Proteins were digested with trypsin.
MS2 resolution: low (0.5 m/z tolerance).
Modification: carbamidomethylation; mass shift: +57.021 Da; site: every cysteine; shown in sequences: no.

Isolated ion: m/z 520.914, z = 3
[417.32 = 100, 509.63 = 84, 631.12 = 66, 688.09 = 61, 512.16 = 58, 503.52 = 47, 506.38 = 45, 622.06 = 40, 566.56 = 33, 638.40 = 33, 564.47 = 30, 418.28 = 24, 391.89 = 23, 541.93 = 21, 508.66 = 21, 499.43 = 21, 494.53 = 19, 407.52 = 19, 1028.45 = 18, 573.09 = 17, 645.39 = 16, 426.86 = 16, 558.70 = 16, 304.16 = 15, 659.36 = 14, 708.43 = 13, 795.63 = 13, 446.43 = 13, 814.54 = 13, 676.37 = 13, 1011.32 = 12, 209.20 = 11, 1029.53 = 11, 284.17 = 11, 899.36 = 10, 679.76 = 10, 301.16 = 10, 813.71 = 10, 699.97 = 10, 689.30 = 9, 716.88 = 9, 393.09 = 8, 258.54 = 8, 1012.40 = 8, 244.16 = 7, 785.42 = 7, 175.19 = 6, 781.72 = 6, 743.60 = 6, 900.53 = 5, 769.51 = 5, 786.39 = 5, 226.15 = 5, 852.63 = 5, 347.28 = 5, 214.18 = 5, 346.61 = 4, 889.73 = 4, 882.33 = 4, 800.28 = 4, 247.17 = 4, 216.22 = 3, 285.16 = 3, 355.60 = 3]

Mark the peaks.
175.19  y_1
304.16  y_2
417.32  y_3
209.20  y_3^2+
645.39  y_5
508.66  y_8^2+
566.56  y_9^2+
631.12  y_10^2+
688.09  y_11^2+
301.16  b_2
573.09  b_9^2+
622.06  y_10-H2O^2+
284.17  b_2-NH3
785.42  b_6-NH3
418.28  y_3 isotope

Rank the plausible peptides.
WNEDKENEVIER 0.99

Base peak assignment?
The ion observed at m/z 417.32 is y_3. It represents the last 3 residues (IER), charge 1+.

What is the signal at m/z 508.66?
m/z 508.66: y_8^2+, the last 8 residues (KENEVIER), charge 2+.